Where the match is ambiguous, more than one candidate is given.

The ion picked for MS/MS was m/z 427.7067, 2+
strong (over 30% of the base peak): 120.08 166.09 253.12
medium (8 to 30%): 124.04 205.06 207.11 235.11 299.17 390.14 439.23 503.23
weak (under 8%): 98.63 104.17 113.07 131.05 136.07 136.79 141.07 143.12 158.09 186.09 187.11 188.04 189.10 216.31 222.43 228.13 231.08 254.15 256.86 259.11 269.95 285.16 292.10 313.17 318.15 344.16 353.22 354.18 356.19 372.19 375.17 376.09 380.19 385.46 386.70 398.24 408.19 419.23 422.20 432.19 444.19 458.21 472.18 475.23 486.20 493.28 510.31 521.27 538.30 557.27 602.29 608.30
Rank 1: GM(ox)INAVSF
Reliability: near certain
Formula: C37H59N9O12S; Calculated monoisotopic mass: 853.4004 Da; Precursor mass error: -1.8 ppm; Backbone bonds with an ion: 6 of 7; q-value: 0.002; Measured neutral mass: 853.399 Da; Cleavage: one end was not made by the enzyme; Order taken from the database: G1-M2
Fragment matches: imm. F at 120.08, b2-CH4SO at 141.07, int(NA-CO) at 158.09, y1 at 166.09, int(NA) at 186.09, int(VS) at 187.11, b2 at 205.06, int(IN) at 228.13, y2-H2O at 235.11, y2 at 253.12, b3-CH4SO at 254.15, int(NAV) at 285.16, int(INA) at 299.17, b3 at 318.15, int(M(ox)IN) at 375.17, int(INAV) at 398.24, b4 at 432.19, b5-CH4SO at 439.23, a5 at 475.23, b5-NH3 at 486.20, b5 at 503.23, b6-CH4SO at 538.30, b6 at 602.29

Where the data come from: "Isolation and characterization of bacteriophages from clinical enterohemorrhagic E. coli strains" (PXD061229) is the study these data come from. Digest: trypsin. Instrument: Orbitrap Fusion Lumos, HCD.